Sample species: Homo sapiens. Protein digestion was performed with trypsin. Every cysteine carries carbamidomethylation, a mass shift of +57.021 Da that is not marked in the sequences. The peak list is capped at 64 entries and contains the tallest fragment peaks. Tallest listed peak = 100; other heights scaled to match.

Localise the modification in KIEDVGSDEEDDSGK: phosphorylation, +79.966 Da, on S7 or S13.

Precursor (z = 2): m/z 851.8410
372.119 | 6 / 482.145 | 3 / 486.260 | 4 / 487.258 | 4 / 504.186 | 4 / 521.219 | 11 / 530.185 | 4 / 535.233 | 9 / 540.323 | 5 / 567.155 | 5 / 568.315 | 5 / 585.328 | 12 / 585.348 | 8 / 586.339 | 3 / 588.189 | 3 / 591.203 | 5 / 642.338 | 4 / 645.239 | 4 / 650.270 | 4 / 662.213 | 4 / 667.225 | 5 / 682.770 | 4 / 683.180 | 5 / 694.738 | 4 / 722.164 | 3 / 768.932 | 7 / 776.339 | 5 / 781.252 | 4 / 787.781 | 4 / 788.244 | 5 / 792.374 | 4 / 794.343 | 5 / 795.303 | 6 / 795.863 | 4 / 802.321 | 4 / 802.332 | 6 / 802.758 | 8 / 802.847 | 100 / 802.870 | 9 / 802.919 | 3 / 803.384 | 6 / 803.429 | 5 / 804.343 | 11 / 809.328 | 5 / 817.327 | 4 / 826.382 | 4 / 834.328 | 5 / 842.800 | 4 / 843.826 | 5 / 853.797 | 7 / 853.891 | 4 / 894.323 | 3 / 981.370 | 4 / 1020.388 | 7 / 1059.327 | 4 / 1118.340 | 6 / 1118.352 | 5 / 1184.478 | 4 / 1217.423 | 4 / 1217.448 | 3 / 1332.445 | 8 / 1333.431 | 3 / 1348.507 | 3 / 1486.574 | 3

The modification is assigned to S7: KIEDVGS(ph)DEEDDSGK. Putting the modification on S7 matches y5 at 521.219, y6 at 650.270 and b7 at 809.328; putting it on S13 does not.

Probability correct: 0.98
Peak annotations: 486.260: b4 | 504.186: y5-NH3 | 521.219: y5 | 585.328: b5 | 642.338: b6 | 650.270: y6 | 787.781: y14^2+ | 802.847: prec-H3PO4^2+ | 809.328: b7 | 826.382: b8-H3PO4 | 894.323: y8 | 1020.388: y10-H3PO4 | 1118.352: y10 | 1217.423: y11 | 1332.445: y12